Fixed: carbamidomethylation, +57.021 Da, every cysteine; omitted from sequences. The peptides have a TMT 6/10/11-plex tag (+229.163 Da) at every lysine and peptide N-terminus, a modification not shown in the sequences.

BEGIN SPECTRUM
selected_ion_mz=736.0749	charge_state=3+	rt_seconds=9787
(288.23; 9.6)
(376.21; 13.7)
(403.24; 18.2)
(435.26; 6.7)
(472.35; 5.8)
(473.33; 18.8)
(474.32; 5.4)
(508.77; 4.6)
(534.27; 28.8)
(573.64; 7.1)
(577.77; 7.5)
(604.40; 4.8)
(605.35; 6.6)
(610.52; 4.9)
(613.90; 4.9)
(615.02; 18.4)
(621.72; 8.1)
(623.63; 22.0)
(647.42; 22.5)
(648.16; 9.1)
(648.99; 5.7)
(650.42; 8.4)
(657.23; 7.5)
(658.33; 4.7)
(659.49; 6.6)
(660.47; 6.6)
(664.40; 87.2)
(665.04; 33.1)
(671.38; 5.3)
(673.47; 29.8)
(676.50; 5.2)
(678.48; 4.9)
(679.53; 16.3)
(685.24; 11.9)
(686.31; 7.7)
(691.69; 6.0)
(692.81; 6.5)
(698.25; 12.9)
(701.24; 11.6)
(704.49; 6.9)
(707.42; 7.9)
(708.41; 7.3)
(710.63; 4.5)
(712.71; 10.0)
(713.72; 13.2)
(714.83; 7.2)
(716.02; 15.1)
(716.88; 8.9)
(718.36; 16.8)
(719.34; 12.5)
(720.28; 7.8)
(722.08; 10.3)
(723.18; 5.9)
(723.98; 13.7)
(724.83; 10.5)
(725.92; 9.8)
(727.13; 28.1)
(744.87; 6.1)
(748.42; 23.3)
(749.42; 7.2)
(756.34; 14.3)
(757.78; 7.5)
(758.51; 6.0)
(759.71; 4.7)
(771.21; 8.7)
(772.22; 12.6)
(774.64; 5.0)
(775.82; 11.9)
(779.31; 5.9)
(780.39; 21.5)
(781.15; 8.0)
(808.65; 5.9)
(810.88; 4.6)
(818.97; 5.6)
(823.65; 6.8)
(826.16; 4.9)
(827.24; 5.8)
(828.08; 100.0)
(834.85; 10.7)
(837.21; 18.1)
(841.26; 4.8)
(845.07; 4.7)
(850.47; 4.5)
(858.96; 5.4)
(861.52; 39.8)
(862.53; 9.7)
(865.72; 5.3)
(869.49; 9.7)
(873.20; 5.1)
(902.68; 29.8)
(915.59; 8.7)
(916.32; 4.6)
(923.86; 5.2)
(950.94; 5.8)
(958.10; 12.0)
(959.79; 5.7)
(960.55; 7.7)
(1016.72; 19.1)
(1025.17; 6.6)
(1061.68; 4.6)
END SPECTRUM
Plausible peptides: {"NAGNAVLFETVLTIMDIR": "confident, 99%"}
PTMs: only the fixed ones
Calculated monoisotopic mass: 2205.2030 Da
Precursor mass error: -0.1 ppm
Share of listed intensity explained: 44%
Protein: AP-1 complex subunit gamma-like 2 (AP1G2, O75843)
Neutral mass: 2205.203 Da
Matched peaks:
y2	288.23
y3	403.24
b3	472.35
y4	534.27
b10-H2O++	615.02
y5	647.42
b11-H2O++	664.40
b11++	673.47
y6	748.42
y6 isotope	749.42
b6	756.34
b13++	780.39
b14-H2O++	828.08
b14++	837.21
y7	861.52
y7 isotope	862.53
b7	869.49
b15++	902.68
y8	960.55
b17++ or b8	1016.72
y9	1061.68

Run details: Sample: Homo sapiens. Digestion enzyme: trypsin. Instrument and fragmentation method: Orbitrap Fusion Lumos, CID. Fragment masses are of low resolution, good to about 0.5 m/z.